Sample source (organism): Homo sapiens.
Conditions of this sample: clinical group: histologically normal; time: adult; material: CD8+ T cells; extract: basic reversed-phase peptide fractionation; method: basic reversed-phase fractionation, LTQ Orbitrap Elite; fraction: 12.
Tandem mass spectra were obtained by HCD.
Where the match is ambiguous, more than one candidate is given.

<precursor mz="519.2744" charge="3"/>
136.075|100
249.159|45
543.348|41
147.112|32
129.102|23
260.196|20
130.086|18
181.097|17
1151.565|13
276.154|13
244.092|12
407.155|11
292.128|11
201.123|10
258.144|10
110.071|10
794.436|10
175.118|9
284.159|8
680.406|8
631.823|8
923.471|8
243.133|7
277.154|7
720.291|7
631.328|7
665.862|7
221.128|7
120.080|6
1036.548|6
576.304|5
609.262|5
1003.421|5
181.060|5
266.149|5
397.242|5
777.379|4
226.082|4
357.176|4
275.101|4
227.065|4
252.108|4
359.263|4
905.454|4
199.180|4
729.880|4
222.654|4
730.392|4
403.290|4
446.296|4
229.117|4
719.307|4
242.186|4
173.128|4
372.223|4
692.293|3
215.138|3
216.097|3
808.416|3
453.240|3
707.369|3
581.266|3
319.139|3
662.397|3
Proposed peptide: IYQDLENHPSVLK (confident)
Modifications: none; Chemical formula: C70H110N18O22; Calculated monoisotopic mass: 1554.8042 Da; Error: -1.8 ppm; Matched intensity: 69%; Organism: Homo sapiens; Precursor neutral mass: 1554.801 Da; Order not fixed by the main ion series: I1-Y2, D4-N7
Matched peaks: 136.075 (Y immonium), 249.159 (a2), 543.348 (y5), 147.112 (y1), 129.102 (y1-H2O), 260.196 (y2), 130.086 (y1-NH3), 244.092 (int. QD), 407.155 (int. YQD), 292.128 (int. YQ), 201.123 (int. DL-CO), 110.071 (H immonium), 284.159 (int. PSV), 680.406 (y6), 631.823 (y11-NH3++), 243.133 (int. LE), 277.154 (b2), 631.328 (y11-H2O++), 576.304 (y10++), 266.149 (int. PSV-H2O), 397.242 (int. PSVL), 357.176 (int. QDL), 252.108 (int. NH), 359.263 (y3), 446.296 (y4), 229.117 (int. DL), 242.186 (y2-H2O), 215.138 (y4-NH3++), 216.097 (int. QD-CO), 453.240 (y8-H2O++), 662.397 (y6-H2O)